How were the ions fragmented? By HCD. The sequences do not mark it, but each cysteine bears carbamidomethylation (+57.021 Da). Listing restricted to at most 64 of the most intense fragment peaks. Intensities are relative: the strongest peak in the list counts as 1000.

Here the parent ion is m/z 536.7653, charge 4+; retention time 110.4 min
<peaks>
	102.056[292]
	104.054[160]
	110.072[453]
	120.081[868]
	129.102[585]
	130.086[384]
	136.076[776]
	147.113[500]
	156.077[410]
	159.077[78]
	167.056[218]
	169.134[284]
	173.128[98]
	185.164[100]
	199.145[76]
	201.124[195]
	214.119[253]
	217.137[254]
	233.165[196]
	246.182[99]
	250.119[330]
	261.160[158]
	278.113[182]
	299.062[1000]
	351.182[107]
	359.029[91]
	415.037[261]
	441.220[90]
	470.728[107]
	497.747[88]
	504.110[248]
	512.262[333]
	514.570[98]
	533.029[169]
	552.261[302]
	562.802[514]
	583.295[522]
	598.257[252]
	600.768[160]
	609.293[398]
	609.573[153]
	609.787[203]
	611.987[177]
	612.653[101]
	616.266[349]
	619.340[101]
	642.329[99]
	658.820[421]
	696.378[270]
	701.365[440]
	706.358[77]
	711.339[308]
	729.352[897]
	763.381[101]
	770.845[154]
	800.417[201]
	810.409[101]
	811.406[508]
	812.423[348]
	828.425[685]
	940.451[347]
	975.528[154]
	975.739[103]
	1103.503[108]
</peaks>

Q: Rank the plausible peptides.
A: ENRESLVVNYEDLAAREH
Confidence: firm
Runners-up: n/a

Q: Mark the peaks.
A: 102.056: a1, 110.072: immonium H, 136.076: immonium Y, 156.077: y1, 173.128: SL-CO internal, 199.145: VV internal, 201.124: SL internal, 214.119: VN internal, 250.119: NY-CO internal, 278.113: NY internal, 441.220: y3, 470.728: y8^2+, 512.262: y4, 552.261: y9^2+, 583.295: y5, 598.257: b5-H2O, 600.768: y10-NH3^2+, 616.266: b5, 658.820: y11^2+, 696.378: y6, 711.339: b6-H2O, 729.352: b6, 810.409: b7-H2O, 811.406: y7, 828.425: b7, 940.451: y8, 1103.503: y9

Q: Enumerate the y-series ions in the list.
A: y1, y3, y4, y5, y6, y7, y8, y9 and y11.